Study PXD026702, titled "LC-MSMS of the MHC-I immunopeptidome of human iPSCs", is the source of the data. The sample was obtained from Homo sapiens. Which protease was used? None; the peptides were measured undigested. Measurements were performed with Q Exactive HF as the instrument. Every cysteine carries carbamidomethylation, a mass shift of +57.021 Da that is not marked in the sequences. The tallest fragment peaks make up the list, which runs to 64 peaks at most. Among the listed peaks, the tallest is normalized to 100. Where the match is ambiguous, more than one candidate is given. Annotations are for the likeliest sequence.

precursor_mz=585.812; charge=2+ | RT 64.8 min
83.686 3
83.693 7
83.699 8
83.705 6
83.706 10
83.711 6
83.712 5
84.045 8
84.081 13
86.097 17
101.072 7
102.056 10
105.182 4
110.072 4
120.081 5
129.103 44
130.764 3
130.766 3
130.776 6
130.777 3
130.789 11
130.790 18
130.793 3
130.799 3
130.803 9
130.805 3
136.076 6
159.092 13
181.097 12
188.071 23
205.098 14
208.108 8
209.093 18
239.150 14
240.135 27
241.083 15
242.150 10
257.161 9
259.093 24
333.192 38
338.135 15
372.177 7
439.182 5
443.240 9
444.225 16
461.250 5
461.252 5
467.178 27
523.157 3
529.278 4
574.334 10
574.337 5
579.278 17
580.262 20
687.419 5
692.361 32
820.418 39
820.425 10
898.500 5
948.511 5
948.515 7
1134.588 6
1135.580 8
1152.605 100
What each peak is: 205.098 (y1 +W), 333.192 (y2 +K), 461.250 (y3 +Q), 574.334 (y4 +I), 687.419 (y5 +L), 443.240 (y3-H2O), 444.225 (y3-NH3), 208.108 (b2-H2O), 209.093 (b2-NH3), 338.135 (b3-NH3), 467.178 (b4-NH3), 579.278 (b5-H2O), 580.262 (b5-NH3), 692.361 (b6-H2O), 820.418 (b7-H2O), 948.515 (b8-H2O), 101.072 (a1), 372.177 (int. EEL), 84.045 (imm E-H2O), 84.081 (imm K-NH3), 86.097 (imm L/I), 102.056 (imm E), 159.092 (imm W)
Best hit: QPEELIQKW, probability 99%
Chemical formula: C54H83N13O16; Calculated mass: 1169.6081 Da; Neutral mass: 1169.609 Da; Residues whose order the peaks leave open: Q1-E4